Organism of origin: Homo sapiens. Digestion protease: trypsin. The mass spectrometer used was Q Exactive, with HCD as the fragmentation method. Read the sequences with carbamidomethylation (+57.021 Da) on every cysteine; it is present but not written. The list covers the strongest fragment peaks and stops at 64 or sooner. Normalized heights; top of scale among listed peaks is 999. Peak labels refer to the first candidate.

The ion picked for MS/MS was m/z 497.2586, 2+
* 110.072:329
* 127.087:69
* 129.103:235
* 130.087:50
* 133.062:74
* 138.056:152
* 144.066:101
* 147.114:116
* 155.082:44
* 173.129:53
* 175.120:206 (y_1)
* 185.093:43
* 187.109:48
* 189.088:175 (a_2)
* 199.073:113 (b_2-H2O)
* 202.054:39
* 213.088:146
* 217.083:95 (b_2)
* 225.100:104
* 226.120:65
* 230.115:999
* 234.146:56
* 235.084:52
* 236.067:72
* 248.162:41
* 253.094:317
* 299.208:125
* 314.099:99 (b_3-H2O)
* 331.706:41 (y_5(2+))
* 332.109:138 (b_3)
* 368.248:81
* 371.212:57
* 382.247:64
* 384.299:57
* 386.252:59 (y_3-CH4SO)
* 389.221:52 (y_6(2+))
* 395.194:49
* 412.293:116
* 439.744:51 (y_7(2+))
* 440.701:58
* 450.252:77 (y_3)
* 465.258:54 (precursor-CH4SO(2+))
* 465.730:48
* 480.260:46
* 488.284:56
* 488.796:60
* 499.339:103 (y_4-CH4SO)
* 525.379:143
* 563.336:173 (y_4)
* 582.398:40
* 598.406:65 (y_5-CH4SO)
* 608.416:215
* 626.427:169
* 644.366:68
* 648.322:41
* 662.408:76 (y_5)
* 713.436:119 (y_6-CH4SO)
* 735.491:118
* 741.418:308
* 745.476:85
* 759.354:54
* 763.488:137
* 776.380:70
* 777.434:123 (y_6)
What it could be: {"DTDVIM[+15.9949]KR": "99%"}
Modifications: oxidation on M6 | Calculated monoisotopic mass: 992.4961 Da | Precursor mass error: +6.6 ppm | Explained intensity: 25% | Bonds covered: 6 of 7 | Species: Homo sapiens | Order not shown by the fragments: M6-K7